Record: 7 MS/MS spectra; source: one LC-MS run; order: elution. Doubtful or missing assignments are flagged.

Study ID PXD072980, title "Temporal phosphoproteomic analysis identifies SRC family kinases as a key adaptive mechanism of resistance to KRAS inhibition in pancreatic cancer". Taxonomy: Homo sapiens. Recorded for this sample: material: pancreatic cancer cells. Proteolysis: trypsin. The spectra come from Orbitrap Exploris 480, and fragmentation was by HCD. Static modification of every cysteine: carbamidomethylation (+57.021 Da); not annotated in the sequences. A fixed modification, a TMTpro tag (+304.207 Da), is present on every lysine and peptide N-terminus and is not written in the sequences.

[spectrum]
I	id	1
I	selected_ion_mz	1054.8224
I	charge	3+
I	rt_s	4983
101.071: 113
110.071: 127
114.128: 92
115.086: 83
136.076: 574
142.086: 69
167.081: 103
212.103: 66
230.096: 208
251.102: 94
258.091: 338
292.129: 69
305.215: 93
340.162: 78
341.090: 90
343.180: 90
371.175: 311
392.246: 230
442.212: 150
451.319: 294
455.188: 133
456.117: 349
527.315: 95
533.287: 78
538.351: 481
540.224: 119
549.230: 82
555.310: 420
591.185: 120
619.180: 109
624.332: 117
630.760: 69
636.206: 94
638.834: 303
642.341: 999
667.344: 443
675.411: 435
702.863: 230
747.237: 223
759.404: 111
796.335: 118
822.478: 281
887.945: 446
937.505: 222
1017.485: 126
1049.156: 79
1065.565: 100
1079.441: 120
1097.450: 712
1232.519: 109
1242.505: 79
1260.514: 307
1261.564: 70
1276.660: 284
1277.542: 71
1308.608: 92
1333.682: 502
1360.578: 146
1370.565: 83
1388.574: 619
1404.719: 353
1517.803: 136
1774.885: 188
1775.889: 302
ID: SYSPY[Phospho]DYQPCLAGPNQDFHSK (high)
Modified residues: phosphorylation on Y5; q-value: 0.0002; Organism: Homo sapiens
Interpreted peaks: b3 = 642.34, b6 = 1097.45, b8 = 1388.57, imm(Y) = 136.08, y9 = 1333.68, y2 = 538.35, y13++ = 887.95, y9++ = 667.34, y3 = 675.41, b2 = 555.31, y10 = 1404.72, int PY[Phospho]D = 456.12, int PC = 258.09, int PCL = 371.18, b7 = 1260.51, y8++ = 638.83, y13 M+1 = 1775.89, y1 = 451.32, y8 = 1276.66, y4 = 822.48, y10++ = 702.86, b1 = 392.25, int PY[Phospho]DYQ = 747.24, y5 = 937.51, int PC-CO = 230.10, y13 = 1774.89, int PCLA = 442.21, a8 = 1360.58, y11 = 1517.80, int PNQD = 455.19, imm(H) = 110.07, int YSPY[Phospho] = 591.19, b6-H2O = 1079.44, b3-H2O = 624.33, imm(Q) = 101.07, y11++ = 759.40, int PY[Phospho]DY = 619.18, a7 = 1232.52, y6 = 1065.57, a2 = 527.32, int YS = 251.10, cleaved tag = 305.22, int PY[Phospho] = 341.09, b8-H2O = 1370.57, p-NH3+++ = 1049.16, b7-H2O = 1242.51, int PNQ = 340.16, y6++ = 533.29, int YQ = 292.13, int PN = 212.10

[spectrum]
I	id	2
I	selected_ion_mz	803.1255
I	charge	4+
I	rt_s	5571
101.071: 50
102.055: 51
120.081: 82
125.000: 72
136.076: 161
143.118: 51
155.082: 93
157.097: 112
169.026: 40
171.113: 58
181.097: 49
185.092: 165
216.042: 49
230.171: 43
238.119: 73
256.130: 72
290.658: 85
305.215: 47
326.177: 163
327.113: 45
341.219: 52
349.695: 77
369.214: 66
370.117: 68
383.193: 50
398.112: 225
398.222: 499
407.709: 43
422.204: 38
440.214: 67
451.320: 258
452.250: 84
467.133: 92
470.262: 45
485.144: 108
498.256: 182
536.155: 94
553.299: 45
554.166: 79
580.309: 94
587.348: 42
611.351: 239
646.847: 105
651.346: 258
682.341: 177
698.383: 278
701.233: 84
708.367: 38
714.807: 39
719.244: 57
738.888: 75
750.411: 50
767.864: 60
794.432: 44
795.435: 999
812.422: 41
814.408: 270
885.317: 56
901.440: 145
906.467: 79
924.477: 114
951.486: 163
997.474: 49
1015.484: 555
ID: M[Oxidation]QAYSNPGY[Phospho]SSFPSPTGLEPSCK (moderate) or M[Oxidation]QAYSNPGYS[Phospho]SFPSPTGLEPSCK (very low) or M[Oxidation]QAYSNPGYSS[Phospho]FPSPTGLEPSCK (very low)
Too few site-determining ions to place the modification firmly.
Organism: Homo sapiens
Interpreted peaks (first sequence): y4 = 795.44, b6 = 1015.48, y4++ = 398.22, y3 = 698.38, b4 = 814.41, b3 = 651.35, y1 = 451.32, y2 = 611.35, int PGY[Phospho] = 398.11, int PTGLE = 498.26, int PS = 185.09, b6-CH4SO = 951.49, imm(Y) = 136.08, b5 = 901.44, y5 = 924.48, int PS-CO = 157.10, int PGY[Phospho]S = 485.14, y9++ = 646.85, b2 = 580.31, int PG = 155.08, b1 = 452.25, imm(F) = 120.08, y5-H2O = 906.47, y3++ = 349.70, y11++ = 738.89, int PTG-H2O = 238.12, int PTG = 256.13, int PSPTG = 440.21, int PTGL = 369.21, int GL = 171.11, int PGY[Phospho]SSF = 719.24, imm(E) = 102.06, int GL-CO = 143.12, int PSPT = 383.19, imm(Q) = 101.07, b4-CH4SO = 750.41, imm(Y(ph)) = 216.04, b6-H2O = 997.47, cleaved tag = 305.22, int PSPTGL = 553.30, b3-CH4SO = 587.35, y12++ = 812.42

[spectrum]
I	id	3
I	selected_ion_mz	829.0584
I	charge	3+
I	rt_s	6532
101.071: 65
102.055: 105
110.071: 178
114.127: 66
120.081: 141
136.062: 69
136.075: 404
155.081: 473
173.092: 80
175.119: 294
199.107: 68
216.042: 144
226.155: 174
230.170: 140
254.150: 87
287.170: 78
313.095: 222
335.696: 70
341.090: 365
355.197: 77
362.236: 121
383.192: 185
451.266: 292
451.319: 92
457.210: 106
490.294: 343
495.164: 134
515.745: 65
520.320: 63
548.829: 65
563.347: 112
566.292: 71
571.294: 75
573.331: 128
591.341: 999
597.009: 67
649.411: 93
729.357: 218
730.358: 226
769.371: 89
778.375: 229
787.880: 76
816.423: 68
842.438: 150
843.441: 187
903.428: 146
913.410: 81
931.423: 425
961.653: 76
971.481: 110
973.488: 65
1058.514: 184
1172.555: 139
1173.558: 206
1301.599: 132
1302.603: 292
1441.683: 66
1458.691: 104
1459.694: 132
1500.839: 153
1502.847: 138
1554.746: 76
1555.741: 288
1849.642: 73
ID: GQTPY[Phospho]PGVENSEIYDYLR (moderate) or GQT[Phospho]PYPGVENSEIYDYLR (very low)
Too few site-determining ions to place the modification firmly.
Organism: Homo sapiens
Interpreted peaks (first sequence): b3 = 591.34, int PG = 155.08, b5 = 931.42, imm(Y) = 136.08, int PY[Phospho] = 341.09, b2 = 490.29, y1 = 175.12, y3 = 451.27, int PY[Phospho]-CO = 313.10, y5 = 729.36, int PGVE = 383.19, y8 = 1058.51, y6 = 842.44, a5 = 903.43, imm(Y(ph)) = 216.04, y9 = 1172.56, int PY[Phospho]PG = 495.16, y10 = 1301.60, b3-H2O = 573.33, b1 = 362.24, a3 = 563.35, y7 = 971.48, imm(E) = 102.06, int PGV = 254.15, b5-H2O = 913.41, y13 = 1554.75, y4 = 566.29, int TP = 199.11, imm(Q) = 101.07

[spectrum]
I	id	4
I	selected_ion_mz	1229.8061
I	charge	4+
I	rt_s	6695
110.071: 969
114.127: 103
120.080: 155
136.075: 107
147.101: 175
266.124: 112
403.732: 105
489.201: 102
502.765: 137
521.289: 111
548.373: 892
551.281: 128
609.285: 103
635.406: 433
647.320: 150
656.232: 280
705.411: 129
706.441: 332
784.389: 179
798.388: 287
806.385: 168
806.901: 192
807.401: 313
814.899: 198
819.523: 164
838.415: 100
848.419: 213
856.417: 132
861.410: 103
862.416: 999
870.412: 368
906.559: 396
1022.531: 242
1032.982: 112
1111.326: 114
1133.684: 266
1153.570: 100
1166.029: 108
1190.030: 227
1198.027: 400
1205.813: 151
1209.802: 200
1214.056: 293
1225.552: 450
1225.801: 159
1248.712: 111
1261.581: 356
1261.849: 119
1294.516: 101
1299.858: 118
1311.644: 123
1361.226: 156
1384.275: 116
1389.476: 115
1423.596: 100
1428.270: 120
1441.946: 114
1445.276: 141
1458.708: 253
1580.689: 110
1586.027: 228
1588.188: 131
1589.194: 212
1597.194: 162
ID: ESLATSEM[Oxidation]SAFHQPGPCEDPSCLTHGDYY[Phospho]DNLSLASPK (low) or ESLATSEM[Oxidation]SAFHQPGPCEDPSCLTHGDY[Phospho]YDNLSLASPK (low)
Too few site-determining ions to place the modification firmly.
Organism: Homo sapiens
Interpreted peaks (first sequence): imm(H) = 110.07, y2 = 548.37, p-NH3++++ = 1225.55, y3 = 635.41, b19++ = 1198.03, y6 = 906.56, b13++ = 870.41, y19++ = 1261.58, y4 = 706.44, int PGPCED = 656.23, y8 = 1133.68, b7 = 1022.53, y25++ = 1589.19, b12++ = 806.39, y5 = 819.52, p-NH3++++ M+1 = 1225.80, imm(F) = 120.08, b4 = 705.41, y35+++ = 1428.27, b30+++ = 1261.85, b31+++ = 1299.86, y15++ = 1032.98, int HQ = 266.12, y9 = 1248.71, b2 = 521.29, y25-NH3++ = 1580.69, imm(Y) = 136.08, b13-H2O++ = 861.41

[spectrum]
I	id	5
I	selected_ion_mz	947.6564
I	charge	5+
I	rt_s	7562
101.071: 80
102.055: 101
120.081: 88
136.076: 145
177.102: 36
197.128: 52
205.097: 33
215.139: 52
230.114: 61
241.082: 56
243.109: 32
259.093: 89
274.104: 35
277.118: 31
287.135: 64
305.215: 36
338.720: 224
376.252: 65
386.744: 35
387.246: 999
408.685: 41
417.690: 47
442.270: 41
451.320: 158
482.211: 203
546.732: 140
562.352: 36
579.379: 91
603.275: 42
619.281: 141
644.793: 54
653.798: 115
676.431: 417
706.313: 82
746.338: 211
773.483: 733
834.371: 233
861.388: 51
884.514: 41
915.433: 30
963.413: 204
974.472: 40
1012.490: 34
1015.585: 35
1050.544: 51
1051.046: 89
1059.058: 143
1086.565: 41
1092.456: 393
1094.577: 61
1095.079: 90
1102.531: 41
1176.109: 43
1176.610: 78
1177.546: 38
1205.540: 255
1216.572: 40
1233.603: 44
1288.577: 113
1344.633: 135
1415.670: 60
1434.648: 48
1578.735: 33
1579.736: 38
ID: AY[Phospho]SQEEITQGFEETGDTLYAPYSTHFQLQNQPPQK (high)
Modified residues: phosphorylation on Y2; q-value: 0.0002; Organism: Homo sapiens
Interpreted peaks: y4++ = 387.25, y4 = 773.48, y3 = 676.43, b6 = 1092.46, b7 = 1205.54, b4 = 834.37, y3++ = 338.72, b5 = 963.41, y1 = 451.32, imm(Y) = 136.08, y15++ = 1059.06, b2 = 619.28, b8-H2O = 1288.58, imm(E) = 102.06, y2 = 579.38, y16++ M+1 = 1095.08, y15-NH3++ M+1 = 1051.05, int EE = 259.09, imm(F) = 120.08, b3 = 706.31, imm(Q) = 101.07, y17++ M+1 = 1176.61, b1 = 376.25, int TQG = 287.14, int TQ = 230.11, y16++ = 1094.58, int EE-H2O = 241.08, int IT = 215.14, int IT-H2O = 197.13, y15-NH3++ = 1050.54, b9 = 1434.65, y17++ = 1176.11, y5-NH3 = 884.51, a7 = 1177.55, cleaved tag = 305.22, int GF-CO = 177.10, y2-NH3 = 562.35, int TGD = 274.10, y6 = 1015.59, int GF = 205.10, int QN = 243.11, int FE = 277.12

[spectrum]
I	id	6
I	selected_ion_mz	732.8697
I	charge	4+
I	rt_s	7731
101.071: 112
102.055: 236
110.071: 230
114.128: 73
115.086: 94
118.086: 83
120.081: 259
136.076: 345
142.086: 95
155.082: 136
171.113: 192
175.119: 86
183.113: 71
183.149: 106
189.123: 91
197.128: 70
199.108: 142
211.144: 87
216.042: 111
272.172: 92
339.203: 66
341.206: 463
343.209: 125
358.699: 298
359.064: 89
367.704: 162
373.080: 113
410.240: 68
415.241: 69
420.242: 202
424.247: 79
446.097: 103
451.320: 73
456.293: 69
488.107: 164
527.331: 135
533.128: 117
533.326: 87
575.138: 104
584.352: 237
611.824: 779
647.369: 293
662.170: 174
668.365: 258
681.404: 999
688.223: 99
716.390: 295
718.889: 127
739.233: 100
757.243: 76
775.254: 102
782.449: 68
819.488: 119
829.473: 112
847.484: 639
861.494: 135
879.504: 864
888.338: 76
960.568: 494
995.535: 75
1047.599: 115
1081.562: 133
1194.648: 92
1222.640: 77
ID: DLNSLISSDY[Phospho]ELLSDPTPGALAPR (high) or DLNSLISS[Phospho]DYELLSDPTPGALAPR (very low)
Too few site-determining ions to place the modification firmly.
Modified residues: phosphorylation on Y10; Organism: Homo sapiens
Interpreted peaks (first sequence): y7 = 681.40, y9 = 879.50, b5 = 847.48, b6 = 960.57, y7++ = 341.21, imm(Y) = 136.08, b4-H2O = 716.39, b3 = 647.37, y6 = 584.35, imm(E) = 102.06, b1 = 420.24, int PT-CO = 171.11, int DY[Phospho]E = 488.11, int PT = 199.11, int PG = 155.08, y9-H2O = 861.49, y5 = 527.33, y11 = 1081.56, y14++ = 718.89, y3 = 343.21, a5 = 819.49, int SSDY[Phospho] = 533.13, b7 = 1047.60, int Y[Phospho]E = 373.08, b5-H2O = 829.47, imm(Y(ph)) = 216.04, int SDY[Phospho]E = 575.14, int SDY[Phospho] = 446.10, y2 = 272.17, y12 = 1194.65, int DY[Phospho] = 359.06, b2 = 533.33, y1 = 175.12, y4 = 456.29, y8 = 782.45, int PGALA = 410.24, int PGAL = 339.20

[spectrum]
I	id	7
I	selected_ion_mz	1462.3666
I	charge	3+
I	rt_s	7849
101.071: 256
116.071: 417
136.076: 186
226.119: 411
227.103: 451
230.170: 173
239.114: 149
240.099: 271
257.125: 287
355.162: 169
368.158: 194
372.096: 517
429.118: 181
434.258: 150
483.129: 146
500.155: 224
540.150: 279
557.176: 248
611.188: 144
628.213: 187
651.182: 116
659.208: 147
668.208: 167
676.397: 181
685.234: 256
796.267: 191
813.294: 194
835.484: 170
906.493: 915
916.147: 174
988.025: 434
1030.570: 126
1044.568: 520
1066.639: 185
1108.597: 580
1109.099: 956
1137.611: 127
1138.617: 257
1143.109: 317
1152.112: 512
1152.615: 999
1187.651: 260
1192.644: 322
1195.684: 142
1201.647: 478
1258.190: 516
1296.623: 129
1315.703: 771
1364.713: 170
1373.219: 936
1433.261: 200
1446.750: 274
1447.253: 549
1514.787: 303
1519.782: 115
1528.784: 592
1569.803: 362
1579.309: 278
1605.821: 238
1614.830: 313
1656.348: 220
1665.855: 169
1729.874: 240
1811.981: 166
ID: EKAEERPTFDYLQSVLDDFY[Phospho]TATEGQYQQQP (low) or EKAEERPTFDYLQSVLDDFYTATEGQY[Phospho]QQQP (very low) or EKAEERPTFDYLQSVLDDFYT[Phospho]ATEGQYQQQP (very low)
Too few site-determining ions to place the modification firmly.
Organism: Homo sapiens
Interpreted peaks (first sequence): b14++ M+1 = 1152.62, b13++ M+1 = 1109.10, b18++ = 1373.22, b10++ = 906.49, b17++ = 1315.70, b13++ = 1108.60, b19++ M+1 = 1447.25, b12++ = 1044.57, b16++ = 1258.19, b14++ = 1152.11, b15++ = 1201.65, y2-NH3 = 227.10, b11++ = 988.03, y1 = 116.07, y2-H2O = 226.12, b15-H2O++ = 1192.64, b14-H2O++ = 1143.11, int QQ = 257.13, b19++ = 1446.75, imm(Q) = 101.07, imm(Y) = 136.08, b4 = 1066.64, b6++ = 676.40, b18-NH3++ = 1364.71, y3-NH3 = 355.16, b10 = 1811.98, b1 = 434.26, b5 = 1195.68